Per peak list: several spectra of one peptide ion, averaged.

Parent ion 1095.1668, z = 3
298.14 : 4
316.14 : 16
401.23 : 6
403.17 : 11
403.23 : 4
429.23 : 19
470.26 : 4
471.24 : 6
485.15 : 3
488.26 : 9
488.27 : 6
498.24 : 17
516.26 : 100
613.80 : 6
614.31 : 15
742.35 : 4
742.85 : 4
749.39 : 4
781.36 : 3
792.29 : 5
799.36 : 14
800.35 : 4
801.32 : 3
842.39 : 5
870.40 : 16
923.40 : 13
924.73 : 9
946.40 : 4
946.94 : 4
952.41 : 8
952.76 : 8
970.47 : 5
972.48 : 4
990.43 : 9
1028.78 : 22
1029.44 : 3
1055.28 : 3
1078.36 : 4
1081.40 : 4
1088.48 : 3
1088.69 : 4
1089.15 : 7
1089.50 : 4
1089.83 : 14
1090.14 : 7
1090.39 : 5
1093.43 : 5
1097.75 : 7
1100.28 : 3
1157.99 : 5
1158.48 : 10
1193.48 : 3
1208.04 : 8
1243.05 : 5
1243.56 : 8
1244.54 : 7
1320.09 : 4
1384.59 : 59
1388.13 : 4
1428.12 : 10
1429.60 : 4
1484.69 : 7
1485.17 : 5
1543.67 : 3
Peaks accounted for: 298.14 (b3-H2O+); 316.14 (b3+); 401.23 (a4+); 429.23 (b4+); 488.26 (a5+); 498.24 (b5-H2O+); 516.26 (b5+); 613.80 (y11++); 742.35 (y13++); 742.85 (y13++ isotope); 781.36 (b8-H2O+); 799.36 (b8+); 800.35 (b8+ isotope); 842.39 (y15++); 870.40 (b9+); 1089.15 (p-H2O+++); 1089.50 (p-NH3+++); 1157.99 (y20++); 1158.48 (y20++ isotope); 1243.05 (y22++); 1243.56 (y22++ isotope); 1384.59 (y25++); 1428.12 (y26++)
Suggested sequence: SLDLSPDAAVEEEDEAEEQPEVEEKEPAAK - highly likely, 90%

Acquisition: The sample was taken from Zea mays. Fragmentation: CID.